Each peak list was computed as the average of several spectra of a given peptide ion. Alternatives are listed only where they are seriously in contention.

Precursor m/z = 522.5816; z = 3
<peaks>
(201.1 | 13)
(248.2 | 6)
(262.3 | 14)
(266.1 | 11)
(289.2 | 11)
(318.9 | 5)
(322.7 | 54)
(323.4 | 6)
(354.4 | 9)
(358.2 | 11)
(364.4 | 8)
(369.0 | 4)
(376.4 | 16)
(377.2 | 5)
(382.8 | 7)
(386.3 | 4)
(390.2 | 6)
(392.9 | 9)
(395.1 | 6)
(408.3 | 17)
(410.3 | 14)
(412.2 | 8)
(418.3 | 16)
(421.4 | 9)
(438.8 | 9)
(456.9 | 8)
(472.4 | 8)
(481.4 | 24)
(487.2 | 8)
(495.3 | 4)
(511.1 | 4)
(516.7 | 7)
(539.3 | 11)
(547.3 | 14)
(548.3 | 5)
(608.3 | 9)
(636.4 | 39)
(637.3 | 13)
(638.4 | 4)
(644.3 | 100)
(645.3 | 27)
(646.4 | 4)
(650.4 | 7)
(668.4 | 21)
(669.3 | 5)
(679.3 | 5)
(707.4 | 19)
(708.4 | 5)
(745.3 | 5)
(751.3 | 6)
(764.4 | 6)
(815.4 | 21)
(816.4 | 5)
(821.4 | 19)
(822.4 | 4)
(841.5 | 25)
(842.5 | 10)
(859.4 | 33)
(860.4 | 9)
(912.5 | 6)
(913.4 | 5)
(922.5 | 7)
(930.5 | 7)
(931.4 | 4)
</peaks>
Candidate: HQEQLAGGTPEENR (99%)
Modified residues: none | Theoretical neutral mass: 1564.7230 Da | Cleavages seen: 11 of 13 | Order not shown by the fragments: H1-Q2, N13-R14
What each peak is: y2 (289.2) | y3 (418.3) | y4 (547.3) | y5 (644.3) | y5++ (322.7) | y6 (745.3) | y8 (859.4) | y9 (930.5) | b2 (266.1) | b3 (395.1) | b4++ (262.3) | b5 (636.4) | b5++ (318.9) | b6 (707.4) | b6++ (354.4) | b7 (764.4) | b7++ (382.8) | b8 (821.4) | b9 (922.5) | y7-H2O++ (392.9) | y8-H2O++ (421.4) | b2-H2O (248.2) | a4 (495.3) | a5 (608.3) | y4 isotope (548.3) | b5 isotope (637.3) | y5 isotope (645.3) | b6 isotope (708.4) | b8 isotope (822.4) | y8 isotope (860.4) | y9 isotope (931.4)

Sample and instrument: This sample is of Escherichia coli origin. These are HCD spectra. MS2 resolution: low (0.5 m/z tolerance).